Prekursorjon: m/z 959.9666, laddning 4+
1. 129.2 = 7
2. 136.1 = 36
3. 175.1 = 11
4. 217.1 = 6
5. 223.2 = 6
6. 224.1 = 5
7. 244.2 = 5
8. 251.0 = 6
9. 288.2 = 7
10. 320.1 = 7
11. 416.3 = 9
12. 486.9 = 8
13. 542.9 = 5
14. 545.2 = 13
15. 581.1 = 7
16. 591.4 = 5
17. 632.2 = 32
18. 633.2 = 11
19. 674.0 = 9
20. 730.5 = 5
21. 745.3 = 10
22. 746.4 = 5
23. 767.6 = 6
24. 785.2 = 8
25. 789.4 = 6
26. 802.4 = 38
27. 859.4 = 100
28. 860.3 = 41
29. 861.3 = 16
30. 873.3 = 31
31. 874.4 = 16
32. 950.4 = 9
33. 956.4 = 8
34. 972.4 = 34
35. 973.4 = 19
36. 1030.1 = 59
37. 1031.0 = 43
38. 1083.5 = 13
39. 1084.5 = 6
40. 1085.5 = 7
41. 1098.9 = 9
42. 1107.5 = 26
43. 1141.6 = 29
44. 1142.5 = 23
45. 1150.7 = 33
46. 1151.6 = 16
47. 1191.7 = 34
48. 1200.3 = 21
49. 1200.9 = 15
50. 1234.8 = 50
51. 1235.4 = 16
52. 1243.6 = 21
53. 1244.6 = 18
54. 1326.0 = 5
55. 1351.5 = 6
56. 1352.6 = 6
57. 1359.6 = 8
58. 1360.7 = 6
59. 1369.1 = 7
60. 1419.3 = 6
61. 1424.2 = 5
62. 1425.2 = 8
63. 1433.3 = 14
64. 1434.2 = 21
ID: YLPREVDPLVYNMSHEDPGSVSYSEIGGLSEQIR (0.99)
Modifications: none
Theoretical neutral mass: 3835.8363 Da
Precursor mass error: +0.3 ppm
Explained intensity: 69%
Order not shown by the fragments: Y1-D7, V10-N12, M13-D17, P18-G19, Y23-E25
Peak assignments:
  136.1 immonium Y
  175.1 y_1
  288.2 y_2
  416.3 y_3
  486.9 y_9 2+
  545.2 y_4
  632.2 y_5
  633.2 y_5 isotope
  730.5 b_12 2+
  745.3 y_6
  746.4 y_6 isotope
  802.4 y_7
  859.4 y_8
  860.3 y_8 isotope
  873.3 b_7
  874.4 b_7 isotope
  972.4 y_9
  973.4 y_9 isotope
  1030.1 b_17 2+
  1083.5 b_9
  1107.5 b_19 2+
  1141.6 b_20-H2O 2+
  1150.7 b_20 2+
  1200.3 b_21 2+
  1234.8 b_22-H2O 2+
  1243.6 b_22 2+
  1351.5 y_12
  1352.6 y_12 isotope
  1359.6 b_24-H2O 2+
  1424.2 b_25-H2O 2+
  1425.2 y_26-H2O 2+
  1433.3 b_25 2+
  1434.2 y_26 2+

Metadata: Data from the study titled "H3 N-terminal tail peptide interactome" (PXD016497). Taxon: Xenopus laevis. Conditions of this sample: material: egg extract; extract: biotinylated H3.3 N-terminal tail peptide pull-down, streptavidin beads. Cleaved with trypsin. The spectra come from Orbitrap Fusion, and fragmentation was by HCD. Expect fragment mass errors of up to 0.5 m/z.